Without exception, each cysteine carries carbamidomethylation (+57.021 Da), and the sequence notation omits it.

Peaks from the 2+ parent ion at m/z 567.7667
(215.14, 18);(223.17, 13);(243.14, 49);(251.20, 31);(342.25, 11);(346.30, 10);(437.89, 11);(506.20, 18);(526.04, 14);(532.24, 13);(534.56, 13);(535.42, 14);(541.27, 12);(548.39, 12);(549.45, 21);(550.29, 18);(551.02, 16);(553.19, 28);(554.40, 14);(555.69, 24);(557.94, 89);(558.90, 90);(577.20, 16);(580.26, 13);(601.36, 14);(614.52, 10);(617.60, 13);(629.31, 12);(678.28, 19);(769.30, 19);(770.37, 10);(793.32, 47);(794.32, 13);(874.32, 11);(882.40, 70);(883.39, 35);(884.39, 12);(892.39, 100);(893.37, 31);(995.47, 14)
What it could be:
  IEVDTATDDR - 0.99
PTMs: none | Molecular formula: C45H75N13O21 | Calculated monoisotopic mass: 1133.5200 Da | Bond coverage: 5 of 9 | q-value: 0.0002 | Stretches of unproven order: I1-E2, T7-R10
What each peak is:
215.14,a2+
243.14,b2+
342.25,b3+
506.20,y4+
558.90,precursor-H2O++
577.20,y5+
629.31,b6+
678.28,y6+
793.32,y7+
794.32,y7+ M+1
892.39,y8+
893.37,y8+ M+1

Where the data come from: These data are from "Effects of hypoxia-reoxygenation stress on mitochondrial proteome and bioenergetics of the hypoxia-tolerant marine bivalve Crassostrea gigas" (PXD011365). Source species: Magallana gigas. Experimental condition: material: gill mitochondria; extract: phosphoprotein-enriched mitochondrial proteins. The protease here was trypsin. Fragment tolerance: 0.5 m/z.